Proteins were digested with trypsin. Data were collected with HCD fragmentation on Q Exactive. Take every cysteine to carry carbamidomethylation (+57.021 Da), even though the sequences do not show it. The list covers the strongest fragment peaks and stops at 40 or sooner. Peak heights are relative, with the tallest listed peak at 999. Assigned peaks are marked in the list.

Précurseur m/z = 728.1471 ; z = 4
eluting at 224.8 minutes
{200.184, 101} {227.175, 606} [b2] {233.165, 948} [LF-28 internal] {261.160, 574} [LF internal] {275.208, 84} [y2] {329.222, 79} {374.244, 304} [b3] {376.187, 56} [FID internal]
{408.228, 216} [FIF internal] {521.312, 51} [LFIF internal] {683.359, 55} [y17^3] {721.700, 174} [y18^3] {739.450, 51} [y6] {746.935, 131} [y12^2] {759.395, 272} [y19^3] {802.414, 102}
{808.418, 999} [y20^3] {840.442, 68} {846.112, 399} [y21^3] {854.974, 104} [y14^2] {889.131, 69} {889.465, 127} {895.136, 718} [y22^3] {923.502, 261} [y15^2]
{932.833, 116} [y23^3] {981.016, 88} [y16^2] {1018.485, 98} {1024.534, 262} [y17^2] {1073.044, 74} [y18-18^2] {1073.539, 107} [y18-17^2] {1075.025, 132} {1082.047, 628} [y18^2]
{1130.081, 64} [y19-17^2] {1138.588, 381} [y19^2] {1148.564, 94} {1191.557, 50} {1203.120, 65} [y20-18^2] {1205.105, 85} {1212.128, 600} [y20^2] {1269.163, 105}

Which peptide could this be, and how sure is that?
ILFIFIDSDHTDNQRILEFFGLKK
Confidence in the match: near certain

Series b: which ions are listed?
b2 and b3.